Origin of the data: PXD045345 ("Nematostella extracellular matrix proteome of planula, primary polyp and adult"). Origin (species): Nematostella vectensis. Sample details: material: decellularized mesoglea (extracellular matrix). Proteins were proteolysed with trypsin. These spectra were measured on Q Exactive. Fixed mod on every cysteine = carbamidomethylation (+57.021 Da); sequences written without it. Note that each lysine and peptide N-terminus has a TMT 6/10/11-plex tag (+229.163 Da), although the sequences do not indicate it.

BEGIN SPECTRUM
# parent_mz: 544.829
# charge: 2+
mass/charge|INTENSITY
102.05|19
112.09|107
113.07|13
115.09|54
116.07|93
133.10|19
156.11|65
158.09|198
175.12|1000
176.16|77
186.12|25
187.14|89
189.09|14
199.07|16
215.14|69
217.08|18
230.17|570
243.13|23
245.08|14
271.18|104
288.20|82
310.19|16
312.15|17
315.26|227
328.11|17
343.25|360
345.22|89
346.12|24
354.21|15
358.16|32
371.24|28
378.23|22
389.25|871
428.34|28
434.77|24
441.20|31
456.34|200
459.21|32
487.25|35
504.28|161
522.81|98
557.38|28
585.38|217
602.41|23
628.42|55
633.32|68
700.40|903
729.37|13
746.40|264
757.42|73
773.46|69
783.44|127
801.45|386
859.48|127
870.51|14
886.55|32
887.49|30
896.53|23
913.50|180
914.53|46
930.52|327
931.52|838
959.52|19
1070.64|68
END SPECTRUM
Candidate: IIEDTLR
How sure: 0.99
Calculated mass: 1087.6440 Da
Explained intensity: 72%
Protein match: Arp2/3 complex 34 kDa subunit (NEMVEDRAFT_v1g241492, A7RY65)
Position in protein: 10-16
Precursor neutral mass: 1087.643 Da
Residues whose order the peaks leave open: none
Marked peaks:
175.12,y1
288.20,y2
389.25,y3
504.28,y4
633.32,y5
746.40,y6
343.25,b1
456.34,b2
585.38,b3
700.40,b4
801.45,b5
914.53,b6
158.09,y1-NH3
271.18,y2-NH3
371.24,y3-H2O
487.25,y4-NH3
783.44,b5-H2O
896.53,b6-H2O
315.26,a1
428.34,a2
557.38,a3
773.46,a5
187.14,int TL-CO
189.09,int DT-CO
199.07,int DT-H2O
215.14,int TL
217.08,int DT
243.13,int IE
245.08,int ED
328.11,int EDT-H2O
346.12,int EDT
358.16,int IED
459.21,int IEDT
102.05,immonium E
112.09,immonium R-NH3
230.17,cleaved tag